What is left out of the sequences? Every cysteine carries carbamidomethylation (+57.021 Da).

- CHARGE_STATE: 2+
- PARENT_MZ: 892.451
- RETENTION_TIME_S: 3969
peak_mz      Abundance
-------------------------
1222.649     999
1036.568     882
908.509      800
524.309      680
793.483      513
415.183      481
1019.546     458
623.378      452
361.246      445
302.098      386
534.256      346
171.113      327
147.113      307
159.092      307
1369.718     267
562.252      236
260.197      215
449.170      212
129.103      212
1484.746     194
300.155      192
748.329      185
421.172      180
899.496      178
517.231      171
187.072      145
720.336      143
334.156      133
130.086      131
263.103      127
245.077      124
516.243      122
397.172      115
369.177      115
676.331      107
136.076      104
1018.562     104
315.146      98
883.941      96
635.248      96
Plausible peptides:
1. LGEDFWQDGIVYTIK (near certain, 99%)
PTMs: none; Formula: C84H122N18O25; Calculated mass: 1782.8829 Da; Explained intensity: 91%; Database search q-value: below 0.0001; Order taken from the database: L1-G2, G9-I10
Peak identities:
y1-H2O	129.103
y1-NH3	130.086
imm. Y	136.076
y1	147.113
imm. W	159.092
b2	171.113
internal-GE	187.072
internal-ED	245.077
y2	260.197
internal-DF	263.103
b3	300.155
internal-GED	302.098
internal-WQ	315.146
internal-FW	334.156
y3	361.246
b4-H2O	397.172
b4	415.183
internal-GEDF	449.170
y4	524.309
a5	534.256
b5	562.252
y5	623.378
a6	720.336
b6	748.329
y7	793.483
precursor-NH3 2+	883.941
y8	908.509
y9-H2O	1018.562
y9-NH3	1019.546
y9	1036.568
y10	1222.649
y11	1369.718
y12	1484.746

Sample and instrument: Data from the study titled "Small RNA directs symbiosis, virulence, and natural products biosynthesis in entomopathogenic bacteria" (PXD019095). This sample is of Photorhabdus laumondii origin. Protein cleavage by trypsin. MS used: Q Exactive.